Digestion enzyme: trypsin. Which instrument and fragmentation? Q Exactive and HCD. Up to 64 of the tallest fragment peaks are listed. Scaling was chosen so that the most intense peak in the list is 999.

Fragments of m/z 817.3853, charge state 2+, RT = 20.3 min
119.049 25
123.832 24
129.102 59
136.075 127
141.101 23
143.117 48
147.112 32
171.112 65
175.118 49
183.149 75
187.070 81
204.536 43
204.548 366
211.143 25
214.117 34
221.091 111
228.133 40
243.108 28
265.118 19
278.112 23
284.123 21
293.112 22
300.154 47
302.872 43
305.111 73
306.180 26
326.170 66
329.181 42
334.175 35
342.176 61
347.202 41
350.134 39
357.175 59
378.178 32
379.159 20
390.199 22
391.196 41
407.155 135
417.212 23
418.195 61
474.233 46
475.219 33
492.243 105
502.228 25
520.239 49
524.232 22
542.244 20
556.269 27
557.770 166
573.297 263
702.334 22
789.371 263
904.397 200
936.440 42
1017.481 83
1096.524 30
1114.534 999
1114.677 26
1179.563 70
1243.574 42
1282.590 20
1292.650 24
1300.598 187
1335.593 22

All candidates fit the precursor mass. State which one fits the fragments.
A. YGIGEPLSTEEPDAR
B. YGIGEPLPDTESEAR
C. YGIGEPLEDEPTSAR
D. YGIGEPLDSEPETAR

YGIGEPLDSEPETAR, choice D.

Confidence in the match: 99%
Ions assigned:
imm(Y)	136.075
internal GI-CO	143.117
internal GI	171.112
y1	175.118
internal PL-CO	183.149
internal GE	187.070
internal PL	211.143
b2	221.091
internal GIG	228.133
internal GEP	284.123
internal IGE	300.154
a3	306.180
internal PLD	326.170
b3	334.175
y3	347.202
internal GIGE	357.175
b4	391.196
a5	492.243
b5-H2O	502.228
b5	520.239
internal PLDSE	542.244
y5-NH3	556.269
y10++	557.770
y5	573.297
y6	702.334
y7	789.371
y8	904.397
y9	1017.481
y10-H2O	1096.524
y10	1114.534
y11	1243.574
y12-H2O	1282.590
y12	1300.598